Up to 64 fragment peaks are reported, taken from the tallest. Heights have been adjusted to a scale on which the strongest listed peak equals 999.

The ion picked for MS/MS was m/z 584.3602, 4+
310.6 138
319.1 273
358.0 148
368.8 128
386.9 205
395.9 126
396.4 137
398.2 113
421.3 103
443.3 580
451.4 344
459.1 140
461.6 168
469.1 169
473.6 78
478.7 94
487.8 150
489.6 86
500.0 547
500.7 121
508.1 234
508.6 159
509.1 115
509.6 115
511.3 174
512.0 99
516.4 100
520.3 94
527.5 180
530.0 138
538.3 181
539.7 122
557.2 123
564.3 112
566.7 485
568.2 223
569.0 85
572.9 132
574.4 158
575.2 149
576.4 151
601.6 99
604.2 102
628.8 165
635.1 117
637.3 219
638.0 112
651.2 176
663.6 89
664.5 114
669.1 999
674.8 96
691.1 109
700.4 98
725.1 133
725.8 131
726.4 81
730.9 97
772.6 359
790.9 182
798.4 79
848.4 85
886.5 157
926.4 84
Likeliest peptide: [TMTpro]-LIIQLLDGDLSLVEGK[TMTpro]
Est. probability: 99%
PTMs: a TMTpro tag on the N-terminus and a TMTpro tag on K16
Formula: C94[13C]14H186N20[15N]4O31
Calculated mass: 2333.4067 Da
Mass error: +2.1 ppm
Bond coverage: 5 of 15
Protein's organism: Mus musculus
Neutral mass: 2333.412 Da
Matched peaks: b5^2 = 443.3; y1 = 451.4; b6^2 = 500.0; y3 = 637.3; y10^2 = 669.1; b4 = 772.6

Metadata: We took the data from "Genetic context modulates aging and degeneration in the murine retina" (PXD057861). Origin (species): Mus musculus. Experimental condition: material: retina; mixed conditions: nine mouse strains at 4, 12 and 18 months, both sexes, plus pooled carrier channel. Digestion of the proteins employed trypsin. Data were collected with CID fragmentation on Orbitrap Eclipse. Fragment tolerance: 0.5 m/z.